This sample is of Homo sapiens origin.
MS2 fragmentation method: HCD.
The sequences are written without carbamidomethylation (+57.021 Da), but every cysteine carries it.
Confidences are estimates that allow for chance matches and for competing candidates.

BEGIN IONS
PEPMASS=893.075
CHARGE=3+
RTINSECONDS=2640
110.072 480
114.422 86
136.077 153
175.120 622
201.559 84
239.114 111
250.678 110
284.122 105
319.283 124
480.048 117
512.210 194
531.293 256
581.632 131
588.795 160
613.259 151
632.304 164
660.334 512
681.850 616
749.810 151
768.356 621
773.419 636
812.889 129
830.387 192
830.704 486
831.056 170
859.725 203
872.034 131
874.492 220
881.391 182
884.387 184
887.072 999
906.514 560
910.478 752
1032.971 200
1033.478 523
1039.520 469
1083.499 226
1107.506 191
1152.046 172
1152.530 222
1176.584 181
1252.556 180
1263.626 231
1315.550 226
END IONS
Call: TSGEHTNYYFDVSHEHLEGALDR
Estimated confidence: 99%
PTMs: none | Molecular formula: C116H165N33O41 | Calculated monoisotopic mass: 2676.1841 Da | Bond coverage: 13 of 22 | Protein match: Insulin-degrading enzyme (IDE, P14735) | Position in protein: 142-164 | Species: Homo sapiens | Precursor neutral mass: 2676.203 Da | Residues whose order the peaks leave open: T1-E4, N7-Y9, F10-D11, G19-D22
Peak labels: 175.120 (y1), 531.293 (y5), 660.334 (y6), 773.419 (y7), 910.478 (y8), 1039.520 (y9), 1176.584 (y10), 588.795 (y10²⁺), 1263.626 (y11), 632.304 (y11²⁺), 681.850 (y12²⁺), 812.889 (y14²⁺), 1032.971 (y17²⁺), 1083.499 (y18²⁺), 1152.046 (y19²⁺), 512.210 (b5), 613.259 (b6), 887.072 (p-H2O³⁺), 239.114 (internal HT), 110.072 (imm(H)), 136.077 (imm(Y))